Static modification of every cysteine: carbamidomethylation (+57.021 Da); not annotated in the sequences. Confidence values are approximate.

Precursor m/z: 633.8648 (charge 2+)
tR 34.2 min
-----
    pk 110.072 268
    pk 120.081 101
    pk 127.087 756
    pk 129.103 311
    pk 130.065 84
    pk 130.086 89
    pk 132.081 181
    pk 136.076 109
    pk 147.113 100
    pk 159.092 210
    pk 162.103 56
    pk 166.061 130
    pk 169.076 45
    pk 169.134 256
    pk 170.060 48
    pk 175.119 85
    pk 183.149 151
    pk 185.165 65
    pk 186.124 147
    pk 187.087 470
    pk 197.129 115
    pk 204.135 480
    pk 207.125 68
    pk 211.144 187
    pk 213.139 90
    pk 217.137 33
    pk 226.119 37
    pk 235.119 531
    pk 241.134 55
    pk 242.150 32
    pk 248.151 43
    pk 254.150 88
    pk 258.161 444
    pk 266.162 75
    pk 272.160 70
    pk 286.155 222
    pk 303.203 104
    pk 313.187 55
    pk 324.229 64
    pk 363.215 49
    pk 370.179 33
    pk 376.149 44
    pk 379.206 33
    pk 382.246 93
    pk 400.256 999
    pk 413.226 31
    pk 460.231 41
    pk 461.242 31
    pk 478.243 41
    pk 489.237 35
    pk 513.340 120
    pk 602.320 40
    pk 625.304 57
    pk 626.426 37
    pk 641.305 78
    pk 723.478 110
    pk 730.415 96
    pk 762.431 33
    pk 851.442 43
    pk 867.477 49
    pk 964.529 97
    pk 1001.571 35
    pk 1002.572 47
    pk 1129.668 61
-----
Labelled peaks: 147.113 [y1]; 204.135 [y2]; 303.203 [y3]; 400.256 [y4]; 513.340 [y5]; 626.426 [y6]; 723.478 [y7]; 1001.571 [y9]; 1129.668 [y10]; 266.162 [b2]; 641.305 [b5]; 867.477 [b7]; 964.529 [b8]; 129.103 [y1-H2O]; 130.086 [y1-NH3]; 186.124 [y2-H2O]; 382.246 [y4-H2O]; 248.151 [b2-H2O]; 254.150 [int. PVG]; 324.229 [int. PLI]; 376.149 [int. DYP]; 489.237 [int. DYPL]; 110.072 [Imm-H]; 136.076 [Imm-Y]
Leading candidate: HKDYPLIPVGK
Confidence: confident, 99%
Also possible: none
Calculated monoisotopic mass: 1265.7132 Da
Explained intensity: 41%
From protein: Catalase (CAT, P04040)
Species: Homo sapiens
Order not shown by the fragments: D3-Y4

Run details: The specimen is from Homo sapiens. Fragmentation type: HCD.